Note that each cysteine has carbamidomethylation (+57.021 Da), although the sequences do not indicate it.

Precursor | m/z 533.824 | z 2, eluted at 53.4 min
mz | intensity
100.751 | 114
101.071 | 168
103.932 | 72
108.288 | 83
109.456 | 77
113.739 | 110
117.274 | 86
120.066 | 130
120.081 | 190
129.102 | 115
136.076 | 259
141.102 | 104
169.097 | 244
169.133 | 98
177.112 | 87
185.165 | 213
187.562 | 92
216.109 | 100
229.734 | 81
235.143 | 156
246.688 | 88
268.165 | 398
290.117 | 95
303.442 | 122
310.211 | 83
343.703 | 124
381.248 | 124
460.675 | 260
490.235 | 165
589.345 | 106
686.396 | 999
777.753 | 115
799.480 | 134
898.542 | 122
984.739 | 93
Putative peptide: APVIPPGIFR (good)
Molecular formula: C52H83N13O11
Explained intensity: 47%
Cleavages seen: 4 of 9
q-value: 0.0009
Protein: 2-methylcitrate dehydratase (prpD, O06582)
Protein positions: 517-526
Species: Mycobacterium tuberculosis
Precursor neutral mass: 1065.633 Da
Annotated peaks:
y6	686.396
b3	268.165
b2	169.097
Imm-F	120.081
y7	799.480
y6++	343.703
b4	381.248
y8	898.542
y5	589.345
a2	141.102
internal-PVI	310.211

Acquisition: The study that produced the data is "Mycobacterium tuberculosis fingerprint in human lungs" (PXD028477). The study's record names Homo sapiens and Mycobacterium tuberculosis H37Rv. Sample conditions: material: exhaled breath condensate; extract: total protein, trypsin digest. The proteins had been digested by trypsin. The instrument was Q Exactive HF-X.